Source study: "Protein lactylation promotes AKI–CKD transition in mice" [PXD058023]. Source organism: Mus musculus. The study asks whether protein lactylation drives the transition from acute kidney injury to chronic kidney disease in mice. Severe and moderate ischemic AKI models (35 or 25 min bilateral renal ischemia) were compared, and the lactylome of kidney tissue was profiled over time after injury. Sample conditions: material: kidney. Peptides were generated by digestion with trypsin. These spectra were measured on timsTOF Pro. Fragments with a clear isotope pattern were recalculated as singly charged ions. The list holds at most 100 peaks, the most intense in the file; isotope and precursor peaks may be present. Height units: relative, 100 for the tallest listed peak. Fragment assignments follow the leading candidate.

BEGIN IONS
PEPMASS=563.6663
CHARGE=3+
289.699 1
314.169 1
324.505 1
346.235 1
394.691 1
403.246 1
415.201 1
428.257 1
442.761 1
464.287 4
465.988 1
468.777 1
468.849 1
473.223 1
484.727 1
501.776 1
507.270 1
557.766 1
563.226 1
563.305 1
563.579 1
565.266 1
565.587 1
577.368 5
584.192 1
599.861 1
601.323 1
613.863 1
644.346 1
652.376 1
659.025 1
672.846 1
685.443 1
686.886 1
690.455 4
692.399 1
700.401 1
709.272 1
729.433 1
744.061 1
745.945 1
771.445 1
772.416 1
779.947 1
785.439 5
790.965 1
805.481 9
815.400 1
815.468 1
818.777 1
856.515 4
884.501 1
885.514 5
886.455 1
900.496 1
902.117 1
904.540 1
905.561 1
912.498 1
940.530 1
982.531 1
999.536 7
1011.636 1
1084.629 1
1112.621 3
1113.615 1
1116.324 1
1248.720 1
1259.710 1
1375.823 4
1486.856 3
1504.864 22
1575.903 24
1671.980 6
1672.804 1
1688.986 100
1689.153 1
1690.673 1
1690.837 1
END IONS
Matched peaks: b3 (314.169) | y7^2 (403.246) | b7^2 (442.761) | y4 (464.287) | y5 (577.368) | int(EKEK[hydroxyisobutyryl]) (601.323) | b11^2 (686.886) | y6 (690.455) | y13-NH3^2 (779.947) | b6 (785.439) | y7 (805.481) | a7 (856.515) | b7 (884.501) | y8 (904.540) | b8 (999.536) | a9 (1084.629) | b9 (1112.621) | b9 isotope (1113.615) | y11 (1375.823) | y12-H2O (1486.856) | y12 (1504.864) | y13 (1575.903) | precursor (1688.986)
Interpretation: LAEKEK[hydroxyisobutyryl]VDLLFLGK (confidence 70%); or LAEK[hydroxyisobutyryl]EKVDLLFLGK (confidence 20%)